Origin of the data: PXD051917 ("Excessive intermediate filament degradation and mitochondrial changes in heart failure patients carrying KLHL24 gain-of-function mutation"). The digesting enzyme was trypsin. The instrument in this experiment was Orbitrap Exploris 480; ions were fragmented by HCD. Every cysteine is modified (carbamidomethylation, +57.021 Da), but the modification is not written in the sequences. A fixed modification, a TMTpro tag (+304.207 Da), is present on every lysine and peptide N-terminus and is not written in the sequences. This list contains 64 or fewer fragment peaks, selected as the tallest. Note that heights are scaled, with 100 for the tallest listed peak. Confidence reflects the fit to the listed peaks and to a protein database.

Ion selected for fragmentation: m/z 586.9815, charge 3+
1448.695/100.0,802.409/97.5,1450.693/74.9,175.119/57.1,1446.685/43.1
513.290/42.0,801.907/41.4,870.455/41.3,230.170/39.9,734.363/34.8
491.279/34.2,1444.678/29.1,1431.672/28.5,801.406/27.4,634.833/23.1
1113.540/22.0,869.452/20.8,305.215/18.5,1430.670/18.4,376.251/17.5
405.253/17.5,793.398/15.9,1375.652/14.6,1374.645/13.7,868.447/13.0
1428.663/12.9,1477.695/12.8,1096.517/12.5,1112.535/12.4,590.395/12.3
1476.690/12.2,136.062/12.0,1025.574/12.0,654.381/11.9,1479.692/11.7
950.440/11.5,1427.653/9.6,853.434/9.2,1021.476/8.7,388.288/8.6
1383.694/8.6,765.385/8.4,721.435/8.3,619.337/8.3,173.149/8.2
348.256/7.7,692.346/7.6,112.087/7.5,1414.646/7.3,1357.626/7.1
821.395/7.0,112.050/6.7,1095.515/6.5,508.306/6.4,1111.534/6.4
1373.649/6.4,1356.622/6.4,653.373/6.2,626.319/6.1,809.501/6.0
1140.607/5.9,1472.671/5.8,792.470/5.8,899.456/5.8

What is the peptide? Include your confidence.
{"ADQDSEAMKR": "secure, 99%"}

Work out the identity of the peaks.
y1: 175.119
y6²⁺: 513.290
b4: 734.363
b2: 491.279
y8²⁺: 634.833
cleaved tag: 305.215
b1: 376.251
y4²⁺: 405.253
a5: 793.398
y2-NH3: 590.395
y6: 1025.574
b6: 950.440
b7: 1021.476
y9: 1383.694
y3-NH3: 721.435
b3: 619.337
a1: 348.256
y9²⁺: 692.346
imm. R-NH3: 112.087
b5: 821.395
y8-NH3²⁺: 626.319
y4: 809.501
y7: 1140.607
y4-NH3: 792.470